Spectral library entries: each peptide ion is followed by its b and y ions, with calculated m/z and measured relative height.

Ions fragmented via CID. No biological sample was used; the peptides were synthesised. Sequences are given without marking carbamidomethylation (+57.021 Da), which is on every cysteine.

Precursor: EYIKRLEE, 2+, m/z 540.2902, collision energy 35
[293.113]=25 = b2; [394.237]=50 = y6 2+; [466.764]=75 = b7 2+
[475.769]=100 = y7 2+; [546.288]=50 = y4; [674.383]=62 = y5
[787.467]=50 = y6

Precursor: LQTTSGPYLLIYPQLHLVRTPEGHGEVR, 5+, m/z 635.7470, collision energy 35
[242.150]=4 = b2; [274.187]=2 = y2; [327.670]=2 = y6 2+
[343.198]=2 = b3; [588.299]=1 = b6; [608.999]=34 = y16 3+
[618.826]=2 = y11 2+; [663.354]=88 = y17 3+; [675.368]=1 = y12 2+
[685.352]=2 = b7; [701.048]=100 = y18 3+; [732.084]=2 = b19 3+
[738.743]=68 = y19 3+; [743.897]=2 = y13 2+; [765.767]=1 = b20 3+
[776.438]=19 = y20 3+; [830.792]=7 = y21 3+; [841.132]=3 = b22 3+
[848.415]=6 = b8; [863.143]=4 = y22 3+; [864.469]=1 = y15 2+
[882.150]=3 = y23 3+; [911.161]=17 = y24 3+; [912.995]=5 = y16 2+
[913.496]=4 = b16 2+; [944.843]=2 = y25 3+; [961.499]=9 = b9
[994.527]=2 = y17 2+; [1074.583]=3 = b10

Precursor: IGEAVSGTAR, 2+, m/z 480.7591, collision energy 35
[171.113]=8 = b2; [175.119]=8 = y1; [246.156]=6 = y2
[295.666]=1 = y6 2+; [300.155]=15 = b3; [347.204]=6 = y3
[371.193]=23 = b4; [395.706]=11 = y8 2+; [404.225]=40 = y4
[424.217]=7 = y9 2+; [470.261]=46 = b5; [491.257]=100 = y5
[557.293]=9 = b6; [590.326]=42 = y6; [614.314]=2 = b7
[661.363]=30 = y7; [715.362]=2 = b8; [786.399]=2 = b9
[790.405]=11 = y8; [847.427]=13 = y9

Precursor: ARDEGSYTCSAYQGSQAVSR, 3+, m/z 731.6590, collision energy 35
[262.151]=37 = y2; [343.172]=2 = b3; [361.219]=15 = y3
[390.170]=2 = b7 2+; [416.717]=8 = y8 2+; [432.257]=33 = y4
[440.693]=2 = b8 2+; [472.215]=2 = b4; [498.249]=21 = y9 2+
[520.709]=2 = b9 2+; [529.237]=2 = b5; [533.767]=5 = y10 2+
[560.315]=14 = y5; [564.225]=7 = b10 2+; [577.283]=6 = y11 2+
[599.743]=22 = b11 2+; [616.269]=3 = b6; [647.347]=25 = y6
[657.299]=8 = y12 2+; [681.275]=43 = b12 2+; [704.369]=100 = y7
[707.823]=5 = y13 2+; [745.304]=29 = b13 2+; [773.815]=18 = b14 2+
[779.332]=8 = b7; [789.354]=2 = y14 2+; [817.331]=13 = b15 2+
[832.427]=47 = y8; [861.381]=3 = y16 2+; [880.380]=7 = b8
[881.360]=36 = b16 2+; [916.879]=31 = b17 2+; [925.902]=1 = y17 2+
[966.413]=98 = b18 2+; [995.490]=39 = y9; [1009.929]=21 = b19 2+
[1040.410]=6 = b9; [1066.528]=5 = y10; [1127.442]=4 = b10
[1153.560]=4 = y11; [1198.479]=23 = b11; [1361.543]=7 = b12

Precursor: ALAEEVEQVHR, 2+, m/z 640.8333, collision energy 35
[185.128]=3 = b2; [256.166]=8 = b3; [312.178]=42 = y2
[384.212]=4 = y6 2+; [385.208]=7 = b4; [411.246]=19 = y3
[448.733]=5 = y7 2+; [513.254]=20 = y8 2+; [514.251]=13 = b5
[539.305]=42 = y4; [548.773]=100 = y9 2+; [605.315]=19 = y10 2+
[613.319]=23 = b6; [668.347]=70 = y5; [742.362]=9 = b7
[767.416]=56 = y6; [870.420]=10 = b8; [896.458]=49 = y7
[969.489]=21 = b9; [1025.501]=17 = y8; [1096.538]=20 = y9
[1106.548]=30 = b10

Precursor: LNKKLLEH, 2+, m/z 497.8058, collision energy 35
[156.077]=69 = y1; [228.134]=18 = b2; [242.666]=8 = b4 2+
[285.119]=18 = y2; [299.208]=2 = b5 2+; [356.229]=11 = b3
[384.242]=35 = y6 2+; [398.203]=30 = y3; [420.271]=9 = b7 2+
[441.264]=57 = y7 2+; [484.324]=20 = b4; [511.287]=37 = y4
[597.408]=23 = b5; [639.382]=88 = y5; [710.492]=28 = b6
[767.477]=55 = y6; [839.535]=100 = b7; [881.520]=4 = y7

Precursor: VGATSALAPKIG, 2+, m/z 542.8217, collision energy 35
[157.097]=2 = b2; [189.123]=4 = y2; [228.134]=4 = b3
[317.218]=9 = y3; [329.182]=6 = b4; [378.734]=3 = y8 2+
[414.271]=100 = y4; [416.214]=6 = b5; [429.258]=10 = y9 2+
[448.764]=11 = b10 2+; [464.777]=8 = y10 2+; [485.308]=77 = y5
[487.251]=20 = b6; [493.287]=16 = y11 2+; [505.306]=76 = b11 2+
[598.392]=50 = y6; [600.335]=23 = b7; [669.429]=23 = y7
[671.372]=48 = b8; [756.461]=26 = y8; [768.425]=4 = b9
[857.509]=13 = y9; [896.520]=19 = b10; [928.546]=5 = y10
[985.568]=5 = y11

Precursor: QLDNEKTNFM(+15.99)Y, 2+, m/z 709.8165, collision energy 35
[242.150]=9 = b2; [329.117]=28 = y2; [357.177]=17 = b3
[410.189]=4 = y6 2+; [415.206]=6 = b7 2+; [471.220]=6 = b4
[474.710]=4 = y7 2+; [476.185]=21 = y3; [531.732]=4 = y8 2+
[545.762]=49 = b9 2+; [589.245]=6 = y9 2+; [590.228]=9 = y4
[600.262]=13 = b5; [619.280]=70 = b10 2+; [645.787]=9 = y10 2+
[691.276]=100 = y5; [728.357]=4 = b6; [819.371]=30 = y6
[943.448]=11 = b8; [948.413]=13 = y7; [1062.456]=6 = y8
[1090.516]=21 = b9; [1177.483]=23 = y9

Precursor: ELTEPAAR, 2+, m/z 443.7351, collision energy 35
[175.119]=2 = y1; [243.134]=4 = b2; [246.156]=3 = y2
[272.148]=2 = y5 2+; [317.193]=2 = y3; [322.672]=9 = y6 2+
[344.182]=1 = b3; [414.246]=100 = y4; [473.224]=3 = b4
[543.289]=9 = y5; [644.336]=12 = y6